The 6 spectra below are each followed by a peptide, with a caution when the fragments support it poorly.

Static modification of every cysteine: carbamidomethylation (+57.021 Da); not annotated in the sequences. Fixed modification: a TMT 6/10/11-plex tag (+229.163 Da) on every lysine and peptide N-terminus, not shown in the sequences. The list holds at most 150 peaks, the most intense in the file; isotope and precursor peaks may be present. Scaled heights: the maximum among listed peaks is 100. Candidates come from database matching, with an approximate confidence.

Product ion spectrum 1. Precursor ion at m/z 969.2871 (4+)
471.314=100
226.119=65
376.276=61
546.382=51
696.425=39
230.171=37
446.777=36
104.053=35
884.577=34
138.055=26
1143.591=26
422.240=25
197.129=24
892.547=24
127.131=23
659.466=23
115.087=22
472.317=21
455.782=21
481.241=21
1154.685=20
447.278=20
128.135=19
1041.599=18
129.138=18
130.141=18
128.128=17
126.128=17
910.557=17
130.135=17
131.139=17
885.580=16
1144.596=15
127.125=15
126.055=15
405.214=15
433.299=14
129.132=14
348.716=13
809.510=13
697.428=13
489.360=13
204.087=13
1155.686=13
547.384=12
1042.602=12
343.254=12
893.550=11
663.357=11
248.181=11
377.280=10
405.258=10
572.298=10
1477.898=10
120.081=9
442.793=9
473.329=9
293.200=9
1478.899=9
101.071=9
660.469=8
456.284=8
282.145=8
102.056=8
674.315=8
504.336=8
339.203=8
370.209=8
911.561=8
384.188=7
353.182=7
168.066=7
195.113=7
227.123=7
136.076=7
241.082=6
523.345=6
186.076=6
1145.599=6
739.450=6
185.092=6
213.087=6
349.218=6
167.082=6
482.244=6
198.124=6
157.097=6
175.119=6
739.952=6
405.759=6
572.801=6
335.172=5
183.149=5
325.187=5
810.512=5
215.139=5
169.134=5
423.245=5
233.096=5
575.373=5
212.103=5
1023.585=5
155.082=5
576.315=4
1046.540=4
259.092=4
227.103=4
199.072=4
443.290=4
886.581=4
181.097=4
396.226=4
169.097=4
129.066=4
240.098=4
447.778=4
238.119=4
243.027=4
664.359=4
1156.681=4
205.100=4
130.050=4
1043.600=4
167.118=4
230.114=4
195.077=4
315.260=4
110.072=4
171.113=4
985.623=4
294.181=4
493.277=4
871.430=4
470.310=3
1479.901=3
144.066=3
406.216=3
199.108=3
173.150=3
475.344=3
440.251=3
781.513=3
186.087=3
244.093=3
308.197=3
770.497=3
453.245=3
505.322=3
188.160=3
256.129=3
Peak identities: nothing assigned
Potential peptides: unidentified
Neutral mass: 3873.119 Da

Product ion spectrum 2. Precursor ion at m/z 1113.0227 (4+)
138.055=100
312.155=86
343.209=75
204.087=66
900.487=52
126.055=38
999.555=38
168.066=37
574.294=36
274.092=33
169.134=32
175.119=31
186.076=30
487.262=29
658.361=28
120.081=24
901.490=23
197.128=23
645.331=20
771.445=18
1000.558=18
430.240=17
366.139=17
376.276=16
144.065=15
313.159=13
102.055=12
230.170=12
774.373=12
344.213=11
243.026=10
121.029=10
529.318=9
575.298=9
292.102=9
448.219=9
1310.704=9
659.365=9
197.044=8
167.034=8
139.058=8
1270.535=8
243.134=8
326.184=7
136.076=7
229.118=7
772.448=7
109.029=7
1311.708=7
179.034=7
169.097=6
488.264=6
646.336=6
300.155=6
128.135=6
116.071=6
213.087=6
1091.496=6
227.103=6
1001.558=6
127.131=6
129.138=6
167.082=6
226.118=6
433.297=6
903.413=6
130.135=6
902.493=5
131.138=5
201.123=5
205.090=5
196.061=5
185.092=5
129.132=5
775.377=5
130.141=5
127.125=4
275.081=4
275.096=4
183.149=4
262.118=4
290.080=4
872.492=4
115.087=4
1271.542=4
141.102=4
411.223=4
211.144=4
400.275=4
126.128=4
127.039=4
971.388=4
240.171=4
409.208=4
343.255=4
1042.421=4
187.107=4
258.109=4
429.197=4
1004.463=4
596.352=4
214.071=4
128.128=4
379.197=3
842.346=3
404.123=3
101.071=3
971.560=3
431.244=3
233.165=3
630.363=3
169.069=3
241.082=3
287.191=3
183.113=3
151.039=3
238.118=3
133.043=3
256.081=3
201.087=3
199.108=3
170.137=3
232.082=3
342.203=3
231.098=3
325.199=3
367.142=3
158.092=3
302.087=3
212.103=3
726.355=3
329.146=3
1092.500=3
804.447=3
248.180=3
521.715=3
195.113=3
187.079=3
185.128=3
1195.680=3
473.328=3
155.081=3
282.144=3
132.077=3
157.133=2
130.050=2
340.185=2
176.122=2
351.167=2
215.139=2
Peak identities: nothing assigned
Potential peptides: none found
Neutral mass: 4448.062 Da

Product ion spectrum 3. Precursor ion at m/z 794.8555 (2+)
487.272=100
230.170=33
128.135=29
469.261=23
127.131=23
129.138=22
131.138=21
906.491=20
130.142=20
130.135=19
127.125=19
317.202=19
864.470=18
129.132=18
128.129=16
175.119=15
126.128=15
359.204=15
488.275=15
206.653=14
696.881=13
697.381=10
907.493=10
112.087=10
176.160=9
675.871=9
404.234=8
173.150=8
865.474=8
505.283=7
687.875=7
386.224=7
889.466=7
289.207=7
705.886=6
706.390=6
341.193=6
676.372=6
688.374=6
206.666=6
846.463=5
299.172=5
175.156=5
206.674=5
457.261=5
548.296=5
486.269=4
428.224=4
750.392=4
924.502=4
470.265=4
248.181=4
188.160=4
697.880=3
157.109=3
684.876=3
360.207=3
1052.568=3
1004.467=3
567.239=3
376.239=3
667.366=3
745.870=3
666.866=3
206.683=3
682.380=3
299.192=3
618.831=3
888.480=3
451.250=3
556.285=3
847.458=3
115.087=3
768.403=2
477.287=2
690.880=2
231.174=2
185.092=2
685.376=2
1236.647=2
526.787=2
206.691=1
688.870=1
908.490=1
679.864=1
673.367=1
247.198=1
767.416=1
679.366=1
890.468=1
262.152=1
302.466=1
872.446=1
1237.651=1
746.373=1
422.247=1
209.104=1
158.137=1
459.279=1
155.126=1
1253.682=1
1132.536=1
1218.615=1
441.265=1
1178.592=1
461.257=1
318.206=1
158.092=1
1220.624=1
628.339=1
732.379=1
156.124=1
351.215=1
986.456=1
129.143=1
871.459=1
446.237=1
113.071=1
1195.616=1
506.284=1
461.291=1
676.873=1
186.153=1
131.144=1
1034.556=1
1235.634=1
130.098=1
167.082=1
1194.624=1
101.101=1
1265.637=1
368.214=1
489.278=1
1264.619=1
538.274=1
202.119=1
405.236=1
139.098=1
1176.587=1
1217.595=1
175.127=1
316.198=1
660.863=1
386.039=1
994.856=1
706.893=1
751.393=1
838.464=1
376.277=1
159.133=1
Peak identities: 175.119 [y1 +R], 262.152 [y2 +S], 359.204 [y3 +P], 1004.467 [y8], 317.202 [b1 +S], 404.234 [b2 +S], 157.109 [y1-H2O], 158.092 [y1-NH3], 341.193 [y3-H2O], 428.224 [y4-H3PO4], 556.285 [y5-H3PO4], 906.491 [y8-H3PO4], 986.456 [y8-H2O], 386.224 [b2-H2O], 487.272 [b3-H3PO4], 567.239 [b3-H2O], 1132.536 [b8-H3PO4], 289.207 [a1], 376.239 [a2], 745.870 [p-H3PO4^2], 167.082 [internal PS-H2O], 185.092 [internal PS], 351.215 [internal PPR], 112.087 [immonium R-NH3], 230.170 [cleaved tag], 126.128 [reporter], 127.125 [reporter], 127.131 [reporter], 128.129 [reporter], 128.135 [reporter], 129.132 [reporter], 129.138 [reporter], 129.143 [reporter], 130.135 [reporter], 130.142 [reporter], 131.138 [reporter], 131.144 [reporter], 231.174 [cleaved tag 13C], 318.206 [b1 13C], 360.207 [y3 13C], 405.236 [b2 13C], 488.275 [b3-H3PO4 13C], 489.278 [b3-H3PO4 13C2], 746.373 [p-H3PO4^2 13C], 907.493 [y8-H3PO4 13C], 908.490 [y8-H3PO4 13C2]
Potential peptides:
#1 SST[+79.9663]PPRQS[+79.9663]PSR, probability 50%
#2 SST[+79.9663]PPRQSPS[+79.9663]R, probability 45%
The fragments leave the site open.
Neutral mass: 1587.696 Da

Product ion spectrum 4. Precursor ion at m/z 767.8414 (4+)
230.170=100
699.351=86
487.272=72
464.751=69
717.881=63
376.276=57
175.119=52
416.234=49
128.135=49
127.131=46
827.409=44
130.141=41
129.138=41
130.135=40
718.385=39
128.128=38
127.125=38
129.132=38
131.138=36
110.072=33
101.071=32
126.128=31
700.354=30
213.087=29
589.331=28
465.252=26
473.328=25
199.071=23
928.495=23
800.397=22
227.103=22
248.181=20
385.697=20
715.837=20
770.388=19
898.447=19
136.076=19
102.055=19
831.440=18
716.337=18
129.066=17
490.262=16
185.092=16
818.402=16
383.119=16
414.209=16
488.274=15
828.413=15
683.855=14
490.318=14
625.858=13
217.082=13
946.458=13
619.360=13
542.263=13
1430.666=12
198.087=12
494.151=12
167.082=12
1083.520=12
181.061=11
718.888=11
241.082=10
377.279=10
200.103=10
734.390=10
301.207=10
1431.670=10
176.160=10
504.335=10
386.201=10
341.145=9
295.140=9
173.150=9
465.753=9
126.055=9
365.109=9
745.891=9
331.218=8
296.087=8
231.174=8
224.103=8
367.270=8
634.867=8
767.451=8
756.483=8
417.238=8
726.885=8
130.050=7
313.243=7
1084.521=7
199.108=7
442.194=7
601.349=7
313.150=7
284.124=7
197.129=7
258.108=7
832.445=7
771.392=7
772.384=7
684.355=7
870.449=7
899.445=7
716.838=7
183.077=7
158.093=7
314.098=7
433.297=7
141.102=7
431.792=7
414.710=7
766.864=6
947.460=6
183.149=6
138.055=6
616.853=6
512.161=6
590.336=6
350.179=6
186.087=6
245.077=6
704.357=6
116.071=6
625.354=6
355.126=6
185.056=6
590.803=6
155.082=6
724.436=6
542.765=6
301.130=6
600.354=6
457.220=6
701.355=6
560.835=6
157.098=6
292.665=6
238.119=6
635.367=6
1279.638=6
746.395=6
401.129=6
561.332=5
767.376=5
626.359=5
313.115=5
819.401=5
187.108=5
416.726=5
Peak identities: nothing assigned
Potential peptides: none found
Neutral mass: 3067.336 Da

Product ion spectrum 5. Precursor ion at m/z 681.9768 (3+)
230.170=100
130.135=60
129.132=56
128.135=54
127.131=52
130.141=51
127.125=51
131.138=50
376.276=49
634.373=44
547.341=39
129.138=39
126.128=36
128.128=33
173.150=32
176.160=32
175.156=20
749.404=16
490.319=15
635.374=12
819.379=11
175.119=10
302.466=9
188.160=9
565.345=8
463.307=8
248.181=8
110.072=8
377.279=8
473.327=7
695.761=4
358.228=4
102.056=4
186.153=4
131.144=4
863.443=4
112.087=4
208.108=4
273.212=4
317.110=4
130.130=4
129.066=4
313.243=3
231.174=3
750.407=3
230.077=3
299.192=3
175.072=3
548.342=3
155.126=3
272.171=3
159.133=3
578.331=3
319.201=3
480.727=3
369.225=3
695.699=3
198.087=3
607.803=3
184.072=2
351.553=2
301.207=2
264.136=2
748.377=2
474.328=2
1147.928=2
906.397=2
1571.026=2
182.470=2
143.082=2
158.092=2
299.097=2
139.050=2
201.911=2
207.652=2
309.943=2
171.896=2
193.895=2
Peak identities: nothing assigned
Potential peptides: no peptide assigned
Neutral mass: 2042.909 Da

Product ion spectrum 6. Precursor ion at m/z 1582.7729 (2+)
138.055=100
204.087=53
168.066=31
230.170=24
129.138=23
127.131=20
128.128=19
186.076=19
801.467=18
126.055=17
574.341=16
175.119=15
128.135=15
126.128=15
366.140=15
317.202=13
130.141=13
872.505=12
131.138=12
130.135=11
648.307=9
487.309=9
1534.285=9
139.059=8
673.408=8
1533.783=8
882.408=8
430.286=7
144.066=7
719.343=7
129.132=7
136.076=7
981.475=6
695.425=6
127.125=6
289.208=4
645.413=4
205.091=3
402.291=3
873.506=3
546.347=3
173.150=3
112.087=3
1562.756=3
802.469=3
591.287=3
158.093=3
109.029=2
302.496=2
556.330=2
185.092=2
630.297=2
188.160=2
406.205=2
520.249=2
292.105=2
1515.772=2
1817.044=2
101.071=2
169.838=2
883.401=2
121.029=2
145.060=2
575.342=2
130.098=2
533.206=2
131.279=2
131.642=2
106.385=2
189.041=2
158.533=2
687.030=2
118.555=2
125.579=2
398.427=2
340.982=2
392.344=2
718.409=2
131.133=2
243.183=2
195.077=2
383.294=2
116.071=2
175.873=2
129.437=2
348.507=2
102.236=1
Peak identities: nothing assigned
Potential peptides: no peptide assigned
Neutral mass: 3163.531 Da

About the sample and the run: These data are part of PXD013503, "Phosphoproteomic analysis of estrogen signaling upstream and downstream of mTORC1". Taxonomy: Homo sapiens. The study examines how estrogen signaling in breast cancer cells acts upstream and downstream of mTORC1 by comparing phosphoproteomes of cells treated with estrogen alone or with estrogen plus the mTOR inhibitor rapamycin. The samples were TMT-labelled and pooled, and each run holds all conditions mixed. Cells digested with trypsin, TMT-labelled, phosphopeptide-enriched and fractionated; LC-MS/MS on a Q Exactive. The instrument was Q Exactive.